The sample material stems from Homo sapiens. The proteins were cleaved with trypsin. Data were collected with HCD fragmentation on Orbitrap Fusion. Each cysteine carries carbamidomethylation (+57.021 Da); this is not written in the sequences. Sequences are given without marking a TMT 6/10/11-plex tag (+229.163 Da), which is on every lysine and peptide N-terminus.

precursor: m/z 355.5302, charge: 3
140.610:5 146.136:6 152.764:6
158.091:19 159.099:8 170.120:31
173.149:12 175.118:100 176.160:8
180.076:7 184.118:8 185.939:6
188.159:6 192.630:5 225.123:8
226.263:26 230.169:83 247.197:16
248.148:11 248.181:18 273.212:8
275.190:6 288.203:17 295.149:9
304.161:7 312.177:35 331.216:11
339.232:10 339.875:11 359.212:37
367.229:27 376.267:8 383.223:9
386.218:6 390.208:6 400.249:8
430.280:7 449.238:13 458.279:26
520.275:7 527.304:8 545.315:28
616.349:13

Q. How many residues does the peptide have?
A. The peptide is 7 residues long.

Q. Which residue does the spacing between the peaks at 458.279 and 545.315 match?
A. The residue mass of serine (S) is 87.032, which matches the gap of 87.036.

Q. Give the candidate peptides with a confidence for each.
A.
  EVSAHHR: 0.99

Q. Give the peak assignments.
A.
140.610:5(unknown) 146.136:6(unknown) 152.764:6(unknown)
158.091:19(y1-NH3) 159.099:8(unknown) 170.120:31(unknown)
173.149:12(unknown) 175.118:100(y1) 176.160:8(unknown)
180.076:7(unknown) 184.118:8(unknown) 185.939:6(unknown)
188.159:6(unknown) 192.630:5(unknown) 225.123:8(y3++)
226.263:26(unknown) 230.169:83(intact tag) 247.197:16(unknown)
248.148:11(unknown) 248.181:18(unknown) 273.212:8(unknown)
275.190:6(unknown) 288.203:17(unknown) 295.149:9(y2-NH3)
304.161:7(y5++) 312.177:35(y2) 331.216:11(a1)
339.232:10(unknown) 339.875:11(unknown) 359.212:37(b1)
367.229:27(unknown) 376.267:8(unknown) 383.223:9(unknown)
386.218:6(unknown) 390.208:6(unknown) 400.249:8(unknown)
430.280:7(a2) 449.238:13(y3) 458.279:26(b2)
520.275:7(y4) 527.304:8(b3-H2O) 545.315:28(b3)
616.349:13(b4)

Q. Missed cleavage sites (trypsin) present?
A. It has none.